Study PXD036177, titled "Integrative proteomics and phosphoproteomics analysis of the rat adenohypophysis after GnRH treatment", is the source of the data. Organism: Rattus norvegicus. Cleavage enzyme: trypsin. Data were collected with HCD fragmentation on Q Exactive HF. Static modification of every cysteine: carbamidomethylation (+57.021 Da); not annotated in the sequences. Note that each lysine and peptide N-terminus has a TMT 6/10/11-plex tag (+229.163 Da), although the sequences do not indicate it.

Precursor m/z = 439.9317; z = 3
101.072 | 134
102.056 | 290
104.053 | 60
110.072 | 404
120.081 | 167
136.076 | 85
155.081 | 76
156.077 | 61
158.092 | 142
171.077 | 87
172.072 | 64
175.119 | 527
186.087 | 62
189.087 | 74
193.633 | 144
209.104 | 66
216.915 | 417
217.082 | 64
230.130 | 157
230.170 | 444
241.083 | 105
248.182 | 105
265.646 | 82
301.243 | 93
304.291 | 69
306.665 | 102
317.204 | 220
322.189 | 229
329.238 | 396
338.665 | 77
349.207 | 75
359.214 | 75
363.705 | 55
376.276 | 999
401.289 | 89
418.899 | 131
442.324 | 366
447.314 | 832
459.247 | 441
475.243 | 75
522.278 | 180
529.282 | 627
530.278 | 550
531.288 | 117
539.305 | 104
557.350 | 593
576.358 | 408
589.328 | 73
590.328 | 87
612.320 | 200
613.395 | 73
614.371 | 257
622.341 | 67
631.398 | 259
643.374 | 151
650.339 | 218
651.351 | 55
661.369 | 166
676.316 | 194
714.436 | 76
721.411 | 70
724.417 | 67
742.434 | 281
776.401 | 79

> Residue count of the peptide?
8 residues long.

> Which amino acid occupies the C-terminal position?
Lysine [K].

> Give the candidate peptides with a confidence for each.
VLDGQEAK, probability 99%

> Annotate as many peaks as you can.
376.276 (y1), 447.314 (y2), 576.358 (y3), 329.238 (b1), 442.324 (b2), 557.350 (b3), 614.371 (b4), 742.434 (b5), 724.417 (b5-H2O), 301.243 (a1), 714.436 (a5), 101.072 (Q immonium), 102.056 (E immonium), 230.170 (intact tag)

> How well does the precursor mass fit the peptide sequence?
Using the theoretical m/z of 439.9308, one obtains an error of +2.1 ppm.

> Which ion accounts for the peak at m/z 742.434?
The peak at m/z 742.434 is assigned to b5, which represents the first 5 residues (VLDGQ), charge 1+.

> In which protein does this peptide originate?
Methylglutaconyl-CoA hydratase, mitochondrial (Auh, F1LU71), residues 218 to 225.